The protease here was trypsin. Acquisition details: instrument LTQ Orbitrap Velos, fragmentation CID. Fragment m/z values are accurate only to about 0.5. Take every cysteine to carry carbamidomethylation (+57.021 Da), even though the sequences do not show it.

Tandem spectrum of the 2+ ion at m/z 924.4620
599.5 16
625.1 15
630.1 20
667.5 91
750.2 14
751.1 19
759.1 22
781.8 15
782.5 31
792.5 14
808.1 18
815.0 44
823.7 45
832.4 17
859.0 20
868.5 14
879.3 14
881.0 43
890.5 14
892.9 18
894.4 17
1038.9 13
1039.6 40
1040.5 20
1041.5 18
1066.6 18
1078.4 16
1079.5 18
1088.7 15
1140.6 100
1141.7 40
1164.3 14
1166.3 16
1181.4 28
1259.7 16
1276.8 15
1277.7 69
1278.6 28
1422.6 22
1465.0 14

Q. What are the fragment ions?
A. 667.5 is y5, 782.5 is y6, 1039.6 is y8, 1140.6 is y9, 1277.7 is y10, 1066.6 is b9, 1181.4 is b10, 1422.6 is b12, 1259.7 is y10-18, 792.5 is b7-17, 823.7 is y13-18(2+) or b14-18(2+), 832.4 is y13(2+) or b14(2+), 1040.5 is y8 13C, 1141.7 is y9 13C, 1278.6 is y10 13C

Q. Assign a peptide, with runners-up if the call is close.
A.
#1 IAEQEHTQEDLQQLR(+10.01), confident

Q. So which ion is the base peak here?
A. The m/z 1140.6 peak is y9, meaning the last 9 residues (TQEDLQQLR), charge 1+.